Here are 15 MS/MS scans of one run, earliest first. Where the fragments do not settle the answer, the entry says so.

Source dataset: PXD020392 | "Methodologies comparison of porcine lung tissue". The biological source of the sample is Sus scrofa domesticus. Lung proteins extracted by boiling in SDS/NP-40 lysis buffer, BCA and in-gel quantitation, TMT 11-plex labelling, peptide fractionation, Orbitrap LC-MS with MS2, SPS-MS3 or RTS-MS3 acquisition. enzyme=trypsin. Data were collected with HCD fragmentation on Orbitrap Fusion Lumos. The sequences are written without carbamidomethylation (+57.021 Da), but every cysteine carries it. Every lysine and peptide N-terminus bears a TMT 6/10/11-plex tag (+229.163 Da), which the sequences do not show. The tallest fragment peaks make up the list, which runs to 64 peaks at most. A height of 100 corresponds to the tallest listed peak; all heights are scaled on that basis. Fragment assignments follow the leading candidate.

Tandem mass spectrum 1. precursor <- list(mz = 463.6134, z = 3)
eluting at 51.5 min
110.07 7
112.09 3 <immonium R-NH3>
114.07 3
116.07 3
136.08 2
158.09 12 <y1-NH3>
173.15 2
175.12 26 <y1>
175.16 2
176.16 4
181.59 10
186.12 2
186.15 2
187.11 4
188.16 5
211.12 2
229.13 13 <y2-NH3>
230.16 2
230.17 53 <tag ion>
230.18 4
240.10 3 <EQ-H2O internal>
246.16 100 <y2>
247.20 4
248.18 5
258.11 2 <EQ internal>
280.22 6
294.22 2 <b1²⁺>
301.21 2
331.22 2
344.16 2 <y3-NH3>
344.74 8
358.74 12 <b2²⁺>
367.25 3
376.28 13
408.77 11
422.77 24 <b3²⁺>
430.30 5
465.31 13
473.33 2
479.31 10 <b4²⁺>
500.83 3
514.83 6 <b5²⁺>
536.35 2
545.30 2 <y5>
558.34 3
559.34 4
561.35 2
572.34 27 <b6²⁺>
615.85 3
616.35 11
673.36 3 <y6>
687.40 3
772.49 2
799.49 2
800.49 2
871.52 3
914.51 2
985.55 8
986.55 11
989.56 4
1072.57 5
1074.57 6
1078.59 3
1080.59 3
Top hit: KEQLADAR - 99%

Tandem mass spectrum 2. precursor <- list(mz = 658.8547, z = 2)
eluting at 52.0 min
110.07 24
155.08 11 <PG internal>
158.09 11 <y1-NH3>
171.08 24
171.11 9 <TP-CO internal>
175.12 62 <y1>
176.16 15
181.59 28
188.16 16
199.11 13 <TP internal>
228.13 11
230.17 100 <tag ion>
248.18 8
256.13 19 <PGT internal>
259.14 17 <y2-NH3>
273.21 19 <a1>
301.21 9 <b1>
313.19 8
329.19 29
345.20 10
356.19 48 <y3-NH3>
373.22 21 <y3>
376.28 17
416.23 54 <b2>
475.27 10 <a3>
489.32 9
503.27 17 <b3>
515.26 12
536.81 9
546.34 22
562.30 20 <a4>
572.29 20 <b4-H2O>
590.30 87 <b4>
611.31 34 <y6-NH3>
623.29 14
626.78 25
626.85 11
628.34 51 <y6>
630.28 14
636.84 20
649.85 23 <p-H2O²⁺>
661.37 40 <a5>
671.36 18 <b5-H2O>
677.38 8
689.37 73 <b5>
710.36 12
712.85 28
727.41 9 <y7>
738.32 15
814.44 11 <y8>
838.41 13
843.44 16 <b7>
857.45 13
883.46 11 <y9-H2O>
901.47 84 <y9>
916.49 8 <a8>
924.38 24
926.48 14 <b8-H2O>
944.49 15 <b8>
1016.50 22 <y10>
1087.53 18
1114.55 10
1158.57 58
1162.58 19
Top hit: ADSSVPGTPTR - 99%

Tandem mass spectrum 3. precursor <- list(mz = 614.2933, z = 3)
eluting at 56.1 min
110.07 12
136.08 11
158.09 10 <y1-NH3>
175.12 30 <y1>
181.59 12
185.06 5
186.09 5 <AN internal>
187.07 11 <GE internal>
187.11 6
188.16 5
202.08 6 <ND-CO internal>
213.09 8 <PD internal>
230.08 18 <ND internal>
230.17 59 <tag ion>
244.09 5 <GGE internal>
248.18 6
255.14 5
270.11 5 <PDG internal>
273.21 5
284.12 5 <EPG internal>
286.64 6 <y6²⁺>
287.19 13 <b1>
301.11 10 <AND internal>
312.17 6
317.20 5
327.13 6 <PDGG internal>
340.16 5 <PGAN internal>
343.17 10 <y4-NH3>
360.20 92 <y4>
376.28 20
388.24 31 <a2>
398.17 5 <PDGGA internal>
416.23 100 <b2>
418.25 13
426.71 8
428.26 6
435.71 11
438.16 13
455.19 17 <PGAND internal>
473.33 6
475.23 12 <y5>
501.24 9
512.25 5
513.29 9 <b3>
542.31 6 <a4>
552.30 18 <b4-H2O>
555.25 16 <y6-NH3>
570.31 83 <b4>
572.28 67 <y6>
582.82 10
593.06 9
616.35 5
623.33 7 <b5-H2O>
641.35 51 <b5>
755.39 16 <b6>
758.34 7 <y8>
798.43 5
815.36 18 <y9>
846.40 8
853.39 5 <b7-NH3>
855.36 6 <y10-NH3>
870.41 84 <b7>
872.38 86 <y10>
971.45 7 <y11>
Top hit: GEPGANDVGGGEPDGGAR - 99%

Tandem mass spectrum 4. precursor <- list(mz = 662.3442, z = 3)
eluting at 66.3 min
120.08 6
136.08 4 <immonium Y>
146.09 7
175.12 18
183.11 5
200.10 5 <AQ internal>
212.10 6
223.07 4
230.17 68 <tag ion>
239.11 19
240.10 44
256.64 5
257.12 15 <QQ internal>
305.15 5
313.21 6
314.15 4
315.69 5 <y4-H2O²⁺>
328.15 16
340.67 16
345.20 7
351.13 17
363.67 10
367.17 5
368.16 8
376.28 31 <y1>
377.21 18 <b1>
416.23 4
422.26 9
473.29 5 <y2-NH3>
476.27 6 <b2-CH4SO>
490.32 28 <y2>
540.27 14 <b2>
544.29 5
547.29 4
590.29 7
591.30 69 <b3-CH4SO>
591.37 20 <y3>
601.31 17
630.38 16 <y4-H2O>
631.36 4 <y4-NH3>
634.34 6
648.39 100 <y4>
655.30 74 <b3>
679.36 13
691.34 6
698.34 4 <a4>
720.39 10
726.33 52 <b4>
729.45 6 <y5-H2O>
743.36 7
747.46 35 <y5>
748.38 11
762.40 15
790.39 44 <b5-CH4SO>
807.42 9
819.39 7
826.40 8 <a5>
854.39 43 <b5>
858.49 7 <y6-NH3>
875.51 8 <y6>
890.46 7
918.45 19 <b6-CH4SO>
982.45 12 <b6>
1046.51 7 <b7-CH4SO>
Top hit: M[Oxidation]YDAQQQQVGTNK - 99%
Apparently also in the isolation window: GEQGFM[Oxidation]GNTGATGSVGDR (3+), giving y1 175.12, b2 416.23, b3 544.29, y6 590.29, b4 601.31, y7 691.34, b5 748.38, y9 819.39

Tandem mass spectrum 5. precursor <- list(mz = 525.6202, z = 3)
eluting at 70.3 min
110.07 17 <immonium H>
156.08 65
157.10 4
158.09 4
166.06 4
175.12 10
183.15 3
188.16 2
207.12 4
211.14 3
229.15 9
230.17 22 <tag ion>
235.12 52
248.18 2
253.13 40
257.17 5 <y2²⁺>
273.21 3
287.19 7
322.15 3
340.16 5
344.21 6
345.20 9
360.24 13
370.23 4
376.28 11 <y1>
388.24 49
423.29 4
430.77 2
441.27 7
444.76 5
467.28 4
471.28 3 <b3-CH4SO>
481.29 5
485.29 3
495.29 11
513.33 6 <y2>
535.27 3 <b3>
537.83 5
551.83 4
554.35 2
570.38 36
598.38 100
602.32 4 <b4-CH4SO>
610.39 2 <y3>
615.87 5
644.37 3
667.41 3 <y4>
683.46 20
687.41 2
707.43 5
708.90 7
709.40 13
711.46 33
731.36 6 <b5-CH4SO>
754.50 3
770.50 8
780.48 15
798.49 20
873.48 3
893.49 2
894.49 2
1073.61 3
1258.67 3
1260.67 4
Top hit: SM[Oxidation]AMELGPHK - 80% or SAM[Oxidation]MELGPHK - 5%
The order of two neighbouring residues is in doubt.

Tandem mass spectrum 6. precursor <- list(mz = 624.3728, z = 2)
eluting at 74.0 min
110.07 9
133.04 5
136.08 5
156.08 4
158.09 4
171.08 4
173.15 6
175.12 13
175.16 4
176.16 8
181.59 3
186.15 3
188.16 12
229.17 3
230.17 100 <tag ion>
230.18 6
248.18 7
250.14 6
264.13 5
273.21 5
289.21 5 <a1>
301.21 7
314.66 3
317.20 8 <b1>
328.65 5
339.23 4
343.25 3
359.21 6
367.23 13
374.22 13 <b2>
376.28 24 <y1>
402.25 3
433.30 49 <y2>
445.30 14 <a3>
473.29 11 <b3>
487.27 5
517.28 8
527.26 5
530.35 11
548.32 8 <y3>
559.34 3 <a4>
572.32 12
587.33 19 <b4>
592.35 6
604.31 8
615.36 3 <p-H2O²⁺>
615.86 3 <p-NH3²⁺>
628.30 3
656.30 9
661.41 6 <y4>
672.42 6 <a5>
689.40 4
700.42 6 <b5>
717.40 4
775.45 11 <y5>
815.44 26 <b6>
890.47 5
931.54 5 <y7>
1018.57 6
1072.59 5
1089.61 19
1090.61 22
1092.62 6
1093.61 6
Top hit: SGVNLDGK - 99%

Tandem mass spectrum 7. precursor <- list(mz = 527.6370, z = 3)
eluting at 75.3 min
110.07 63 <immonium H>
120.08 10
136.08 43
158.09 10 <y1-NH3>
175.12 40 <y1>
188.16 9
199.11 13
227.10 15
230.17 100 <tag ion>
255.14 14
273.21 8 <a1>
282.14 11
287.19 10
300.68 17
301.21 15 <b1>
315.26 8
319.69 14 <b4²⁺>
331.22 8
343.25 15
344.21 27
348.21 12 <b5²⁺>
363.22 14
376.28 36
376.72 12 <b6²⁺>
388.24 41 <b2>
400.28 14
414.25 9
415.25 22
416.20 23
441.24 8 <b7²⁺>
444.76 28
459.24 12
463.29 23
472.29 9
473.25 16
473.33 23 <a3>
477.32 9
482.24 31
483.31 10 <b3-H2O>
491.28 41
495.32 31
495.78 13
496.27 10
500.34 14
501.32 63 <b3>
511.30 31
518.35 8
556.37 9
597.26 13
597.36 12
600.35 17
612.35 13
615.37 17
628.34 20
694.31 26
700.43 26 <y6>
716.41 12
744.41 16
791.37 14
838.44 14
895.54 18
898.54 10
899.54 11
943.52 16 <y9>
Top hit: ASLHGGEPTTILR - 99%
Apparently also in the isolation window: GAGLSEPETPAAPR (3+), giving y4 414.25, b3 415.25, y5 511.30, y6 612.35, b5 615.37, b6 744.41, y8 838.44

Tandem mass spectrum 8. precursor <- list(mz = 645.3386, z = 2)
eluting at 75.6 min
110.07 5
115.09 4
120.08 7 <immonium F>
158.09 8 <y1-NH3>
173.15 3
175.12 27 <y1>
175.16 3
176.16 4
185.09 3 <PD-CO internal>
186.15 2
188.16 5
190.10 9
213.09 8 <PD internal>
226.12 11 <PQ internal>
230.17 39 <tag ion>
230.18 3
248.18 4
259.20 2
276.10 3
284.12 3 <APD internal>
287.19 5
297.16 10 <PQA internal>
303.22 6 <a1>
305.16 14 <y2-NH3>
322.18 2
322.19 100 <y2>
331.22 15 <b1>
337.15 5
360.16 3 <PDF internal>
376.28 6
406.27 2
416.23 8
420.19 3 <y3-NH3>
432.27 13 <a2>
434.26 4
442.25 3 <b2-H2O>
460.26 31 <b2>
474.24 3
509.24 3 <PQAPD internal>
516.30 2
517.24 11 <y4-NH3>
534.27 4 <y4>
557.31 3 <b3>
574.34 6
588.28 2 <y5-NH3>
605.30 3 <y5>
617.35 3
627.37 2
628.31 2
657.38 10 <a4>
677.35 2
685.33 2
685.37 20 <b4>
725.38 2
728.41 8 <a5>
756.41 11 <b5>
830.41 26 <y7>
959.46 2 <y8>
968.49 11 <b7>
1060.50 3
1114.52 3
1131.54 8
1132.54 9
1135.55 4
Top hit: TEPQAPDFR - 99%

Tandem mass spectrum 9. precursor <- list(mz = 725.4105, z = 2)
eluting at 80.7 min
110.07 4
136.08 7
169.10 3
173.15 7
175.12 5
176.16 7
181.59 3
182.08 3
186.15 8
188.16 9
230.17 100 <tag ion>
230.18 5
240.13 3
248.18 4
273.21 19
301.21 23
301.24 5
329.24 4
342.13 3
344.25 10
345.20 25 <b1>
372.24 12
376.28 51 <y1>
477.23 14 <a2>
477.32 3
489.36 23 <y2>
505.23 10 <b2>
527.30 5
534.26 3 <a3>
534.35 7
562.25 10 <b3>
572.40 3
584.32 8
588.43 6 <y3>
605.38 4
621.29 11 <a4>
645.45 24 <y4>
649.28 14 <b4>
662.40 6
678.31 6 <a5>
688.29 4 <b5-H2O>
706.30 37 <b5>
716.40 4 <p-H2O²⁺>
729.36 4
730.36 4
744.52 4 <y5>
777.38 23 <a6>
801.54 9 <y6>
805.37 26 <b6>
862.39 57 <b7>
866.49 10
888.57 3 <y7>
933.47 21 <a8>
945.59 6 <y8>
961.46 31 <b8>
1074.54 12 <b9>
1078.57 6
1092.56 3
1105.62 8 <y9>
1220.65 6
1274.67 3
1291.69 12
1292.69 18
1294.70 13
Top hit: DCGSGVGVIK - 99%

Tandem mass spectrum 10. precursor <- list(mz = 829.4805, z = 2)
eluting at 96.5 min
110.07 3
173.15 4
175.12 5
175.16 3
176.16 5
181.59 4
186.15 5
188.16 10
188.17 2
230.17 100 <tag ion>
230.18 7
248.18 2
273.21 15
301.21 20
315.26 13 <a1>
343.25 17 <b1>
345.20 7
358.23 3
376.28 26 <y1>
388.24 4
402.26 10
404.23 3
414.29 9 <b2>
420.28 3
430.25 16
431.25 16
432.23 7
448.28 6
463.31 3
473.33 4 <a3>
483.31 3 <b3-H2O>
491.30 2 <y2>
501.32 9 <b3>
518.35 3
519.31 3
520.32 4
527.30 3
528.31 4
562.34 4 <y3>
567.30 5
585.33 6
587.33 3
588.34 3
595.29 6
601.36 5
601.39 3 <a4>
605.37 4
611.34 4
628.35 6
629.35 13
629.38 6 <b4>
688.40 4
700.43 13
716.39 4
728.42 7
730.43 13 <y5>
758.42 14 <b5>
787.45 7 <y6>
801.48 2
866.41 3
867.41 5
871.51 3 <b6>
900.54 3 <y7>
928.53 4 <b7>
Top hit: LASQELGPAADK - 99%

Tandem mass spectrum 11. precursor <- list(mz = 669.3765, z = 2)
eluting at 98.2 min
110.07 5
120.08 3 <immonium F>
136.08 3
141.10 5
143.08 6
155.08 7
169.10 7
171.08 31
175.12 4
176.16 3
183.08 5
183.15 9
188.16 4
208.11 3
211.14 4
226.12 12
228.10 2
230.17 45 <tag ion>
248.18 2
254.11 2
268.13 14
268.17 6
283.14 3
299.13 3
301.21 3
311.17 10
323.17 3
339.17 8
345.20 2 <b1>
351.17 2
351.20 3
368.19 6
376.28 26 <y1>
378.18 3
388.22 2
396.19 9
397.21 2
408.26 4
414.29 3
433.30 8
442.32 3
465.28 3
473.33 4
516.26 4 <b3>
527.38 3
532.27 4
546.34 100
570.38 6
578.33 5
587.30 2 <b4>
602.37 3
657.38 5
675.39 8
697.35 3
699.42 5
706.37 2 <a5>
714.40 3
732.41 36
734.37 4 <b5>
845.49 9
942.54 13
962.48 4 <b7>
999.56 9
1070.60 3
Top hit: DGNAFLDK - 90%

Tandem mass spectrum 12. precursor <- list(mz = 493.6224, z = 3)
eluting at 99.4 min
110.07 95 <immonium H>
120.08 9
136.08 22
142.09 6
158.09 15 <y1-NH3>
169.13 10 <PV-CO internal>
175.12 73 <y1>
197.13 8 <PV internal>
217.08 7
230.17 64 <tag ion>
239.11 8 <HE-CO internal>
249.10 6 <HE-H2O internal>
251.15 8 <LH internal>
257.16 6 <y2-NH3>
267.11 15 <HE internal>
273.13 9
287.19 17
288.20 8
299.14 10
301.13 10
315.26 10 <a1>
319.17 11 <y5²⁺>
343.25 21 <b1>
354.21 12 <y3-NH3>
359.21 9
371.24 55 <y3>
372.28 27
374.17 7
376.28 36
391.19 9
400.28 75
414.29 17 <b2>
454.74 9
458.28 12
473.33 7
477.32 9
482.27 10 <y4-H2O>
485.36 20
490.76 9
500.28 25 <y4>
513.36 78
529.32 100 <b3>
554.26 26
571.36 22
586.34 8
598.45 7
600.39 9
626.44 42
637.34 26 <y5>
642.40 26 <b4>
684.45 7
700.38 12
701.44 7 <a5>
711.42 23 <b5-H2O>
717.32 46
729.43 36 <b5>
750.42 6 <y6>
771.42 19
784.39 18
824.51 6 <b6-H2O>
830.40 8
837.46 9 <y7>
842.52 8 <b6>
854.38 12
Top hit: LADISLHEPVR - 99%
Apparently also in the isolation window: GLILHYYSER (3+), giving y3 391.19, b2 400.28, b3 513.36, y4 554.26, b4 626.44, y5 717.32, y6 854.38

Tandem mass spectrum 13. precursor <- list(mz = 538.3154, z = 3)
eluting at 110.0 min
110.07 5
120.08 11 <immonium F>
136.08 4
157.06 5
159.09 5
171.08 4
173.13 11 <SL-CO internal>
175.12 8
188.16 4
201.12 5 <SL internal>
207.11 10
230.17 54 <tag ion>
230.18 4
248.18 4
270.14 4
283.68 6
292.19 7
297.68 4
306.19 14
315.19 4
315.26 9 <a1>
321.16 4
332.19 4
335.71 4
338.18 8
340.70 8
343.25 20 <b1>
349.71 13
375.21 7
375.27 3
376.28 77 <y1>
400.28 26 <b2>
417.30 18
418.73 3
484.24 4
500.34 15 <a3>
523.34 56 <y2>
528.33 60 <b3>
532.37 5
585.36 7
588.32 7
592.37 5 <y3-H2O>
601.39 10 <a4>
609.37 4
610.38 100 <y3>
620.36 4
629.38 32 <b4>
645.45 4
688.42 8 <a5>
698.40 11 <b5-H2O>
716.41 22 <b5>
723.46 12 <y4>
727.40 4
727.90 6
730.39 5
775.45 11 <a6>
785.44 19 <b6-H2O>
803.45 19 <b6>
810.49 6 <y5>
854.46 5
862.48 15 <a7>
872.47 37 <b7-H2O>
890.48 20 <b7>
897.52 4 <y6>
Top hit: IGQTSSSLSFK - 99%

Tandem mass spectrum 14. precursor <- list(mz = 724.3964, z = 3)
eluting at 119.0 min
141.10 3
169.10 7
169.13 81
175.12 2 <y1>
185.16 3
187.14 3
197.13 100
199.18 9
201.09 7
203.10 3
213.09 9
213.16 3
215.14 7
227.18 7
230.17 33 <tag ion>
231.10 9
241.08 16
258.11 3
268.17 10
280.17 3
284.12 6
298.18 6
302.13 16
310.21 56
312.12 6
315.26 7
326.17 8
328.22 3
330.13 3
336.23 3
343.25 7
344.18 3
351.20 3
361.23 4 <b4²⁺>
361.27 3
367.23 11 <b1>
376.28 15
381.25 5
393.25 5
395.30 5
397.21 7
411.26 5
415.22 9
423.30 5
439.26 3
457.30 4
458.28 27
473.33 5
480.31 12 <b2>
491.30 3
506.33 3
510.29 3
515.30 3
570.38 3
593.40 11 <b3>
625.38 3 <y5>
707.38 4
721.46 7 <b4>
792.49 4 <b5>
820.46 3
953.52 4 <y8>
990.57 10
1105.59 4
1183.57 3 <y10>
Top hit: HLLQAPVDDAQEILHSR - 90%

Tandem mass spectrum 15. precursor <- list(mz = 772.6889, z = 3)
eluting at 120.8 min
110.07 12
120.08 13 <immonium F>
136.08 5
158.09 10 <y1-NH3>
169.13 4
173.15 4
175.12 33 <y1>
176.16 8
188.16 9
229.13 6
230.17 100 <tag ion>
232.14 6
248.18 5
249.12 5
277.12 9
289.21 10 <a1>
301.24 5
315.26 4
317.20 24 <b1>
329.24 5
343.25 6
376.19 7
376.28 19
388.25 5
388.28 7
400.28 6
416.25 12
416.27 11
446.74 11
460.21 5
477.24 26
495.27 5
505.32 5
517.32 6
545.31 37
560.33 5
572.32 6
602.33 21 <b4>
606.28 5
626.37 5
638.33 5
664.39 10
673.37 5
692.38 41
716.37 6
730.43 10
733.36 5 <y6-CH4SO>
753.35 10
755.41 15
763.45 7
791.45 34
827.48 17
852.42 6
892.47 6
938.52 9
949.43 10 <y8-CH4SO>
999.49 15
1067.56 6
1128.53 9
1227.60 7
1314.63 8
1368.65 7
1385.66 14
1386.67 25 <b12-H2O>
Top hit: SLGDVDDGDTVTDFM[Oxidation]AQER - 60%